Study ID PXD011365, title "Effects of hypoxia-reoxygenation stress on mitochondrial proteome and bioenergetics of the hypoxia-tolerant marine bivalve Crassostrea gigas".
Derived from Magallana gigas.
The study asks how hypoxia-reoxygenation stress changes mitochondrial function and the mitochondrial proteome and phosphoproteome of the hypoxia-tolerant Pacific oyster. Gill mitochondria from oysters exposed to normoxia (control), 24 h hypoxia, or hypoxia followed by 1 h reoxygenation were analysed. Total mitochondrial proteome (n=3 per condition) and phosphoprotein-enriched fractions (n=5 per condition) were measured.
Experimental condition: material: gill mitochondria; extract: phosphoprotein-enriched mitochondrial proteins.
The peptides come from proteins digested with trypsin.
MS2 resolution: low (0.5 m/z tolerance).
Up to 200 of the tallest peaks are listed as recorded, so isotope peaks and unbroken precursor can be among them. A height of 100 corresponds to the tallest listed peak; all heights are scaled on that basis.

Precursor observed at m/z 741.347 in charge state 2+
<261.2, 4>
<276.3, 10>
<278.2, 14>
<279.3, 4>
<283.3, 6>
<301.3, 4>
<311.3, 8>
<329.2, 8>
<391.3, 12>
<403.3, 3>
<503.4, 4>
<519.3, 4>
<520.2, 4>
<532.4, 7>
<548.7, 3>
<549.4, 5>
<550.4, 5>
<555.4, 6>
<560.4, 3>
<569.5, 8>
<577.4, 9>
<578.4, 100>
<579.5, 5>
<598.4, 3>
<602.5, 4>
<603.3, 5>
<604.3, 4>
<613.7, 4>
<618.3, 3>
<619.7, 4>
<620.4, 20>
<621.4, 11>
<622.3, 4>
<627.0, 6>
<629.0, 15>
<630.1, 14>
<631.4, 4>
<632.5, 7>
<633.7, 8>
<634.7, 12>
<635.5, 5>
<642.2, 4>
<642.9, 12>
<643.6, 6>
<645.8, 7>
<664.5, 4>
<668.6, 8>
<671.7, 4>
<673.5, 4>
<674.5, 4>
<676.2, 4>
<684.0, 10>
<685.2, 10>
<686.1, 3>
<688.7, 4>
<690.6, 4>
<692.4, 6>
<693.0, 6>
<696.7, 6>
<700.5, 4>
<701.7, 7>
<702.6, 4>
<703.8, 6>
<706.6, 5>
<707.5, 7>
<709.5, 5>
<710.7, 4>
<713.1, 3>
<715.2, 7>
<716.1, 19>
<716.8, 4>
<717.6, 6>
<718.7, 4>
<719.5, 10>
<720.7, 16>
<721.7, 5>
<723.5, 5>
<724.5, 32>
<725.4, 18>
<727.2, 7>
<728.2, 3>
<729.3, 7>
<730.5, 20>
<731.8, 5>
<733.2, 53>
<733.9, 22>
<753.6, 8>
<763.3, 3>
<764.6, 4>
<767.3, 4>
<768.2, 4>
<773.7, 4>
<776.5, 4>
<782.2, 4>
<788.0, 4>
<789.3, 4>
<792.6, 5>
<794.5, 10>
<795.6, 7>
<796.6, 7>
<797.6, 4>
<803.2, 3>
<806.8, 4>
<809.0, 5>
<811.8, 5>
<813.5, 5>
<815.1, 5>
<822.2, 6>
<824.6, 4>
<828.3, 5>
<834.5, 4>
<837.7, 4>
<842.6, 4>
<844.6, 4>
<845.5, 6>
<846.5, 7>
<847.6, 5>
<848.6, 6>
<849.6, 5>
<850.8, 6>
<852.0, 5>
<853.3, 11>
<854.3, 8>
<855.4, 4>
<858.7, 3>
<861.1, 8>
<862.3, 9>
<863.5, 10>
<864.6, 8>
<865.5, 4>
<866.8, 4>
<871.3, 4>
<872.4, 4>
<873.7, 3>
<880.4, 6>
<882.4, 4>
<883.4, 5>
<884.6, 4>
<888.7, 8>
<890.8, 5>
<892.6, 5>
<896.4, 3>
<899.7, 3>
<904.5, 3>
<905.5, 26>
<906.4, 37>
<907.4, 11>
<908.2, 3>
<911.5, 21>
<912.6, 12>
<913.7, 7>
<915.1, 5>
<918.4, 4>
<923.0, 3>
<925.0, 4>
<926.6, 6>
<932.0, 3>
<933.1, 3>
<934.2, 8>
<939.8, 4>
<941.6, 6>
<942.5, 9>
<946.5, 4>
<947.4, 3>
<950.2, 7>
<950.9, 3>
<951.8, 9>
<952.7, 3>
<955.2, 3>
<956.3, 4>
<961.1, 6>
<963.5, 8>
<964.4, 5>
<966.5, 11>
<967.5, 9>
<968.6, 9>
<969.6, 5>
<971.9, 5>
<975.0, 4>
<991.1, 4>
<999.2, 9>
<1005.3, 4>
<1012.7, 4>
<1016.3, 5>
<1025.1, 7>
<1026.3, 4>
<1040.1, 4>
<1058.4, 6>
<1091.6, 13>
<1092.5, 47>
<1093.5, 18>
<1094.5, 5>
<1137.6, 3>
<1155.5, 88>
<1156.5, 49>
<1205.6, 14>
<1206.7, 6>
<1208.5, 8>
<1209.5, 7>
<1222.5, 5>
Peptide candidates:
- YNIWGEVTEENK (prob. 0.99)
Mods: none; Monoisotopic mass: 1480.6834 Da; Cleavages seen: 8 of 11; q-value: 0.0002; Order not shown by the fragments: Y1-N2, G5-E6, N11-K12
Fragment matches:
ion	m/z
y2	261.2
b2	278.2
b3	391.3
y4	519.3
b4	577.4
y5	620.4
y6	719.5
b6	763.3
b7-NH3	845.5
b7	862.3
y8	905.5
b8-NH3	946.5
b8	963.5
b8 M+1	964.4
y9	1091.6
b9	1092.5
b9 M+1	1093.5